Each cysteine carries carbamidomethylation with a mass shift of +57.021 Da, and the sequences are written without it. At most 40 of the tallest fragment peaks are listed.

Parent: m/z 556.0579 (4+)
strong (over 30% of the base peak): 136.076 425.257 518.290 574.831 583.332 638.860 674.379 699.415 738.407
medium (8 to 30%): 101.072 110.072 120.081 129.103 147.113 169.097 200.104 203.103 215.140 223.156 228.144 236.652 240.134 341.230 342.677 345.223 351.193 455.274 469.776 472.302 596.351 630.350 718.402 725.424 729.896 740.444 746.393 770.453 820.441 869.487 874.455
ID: RALNQYQAQLGEPRPGLGPR
Certainty: 0.99
Formula: C96H157N33O28
Explained intensity: 71%
Cleavages seen: 11 of 19
Species: Homo sapiens
Measured neutral mass: 2220.202 Da
Order taken from the database: R1-A2, G11-E12, P13-R14, P15-R20
Labelled peaks:
y6: 596.351
y8(2+) +PR: 425.257
y10(2+) +GE: 518.290
y11(2+) +L: 574.831
y12(2+) +Q: 638.860
y13(2+) +A: 674.379
y14(2+) +Q: 738.407
b2 +RA: 228.144
b3 +L: 341.230
b4 +N: 455.274
b5 +Q: 583.332
b6 +Y: 746.393
b7 +Q: 874.455
y12-17(2+): 630.350
y14-17(2+): 729.896
a6: 718.402
internal QA: 200.104
immonium Q: 101.072
immonium Y: 136.076

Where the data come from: Taxon: Homo sapiens. Experimental condition: material: cell line; strain: TOV112D. Digestion of the proteins employed trypsin. Method used for fragmentation: HCD.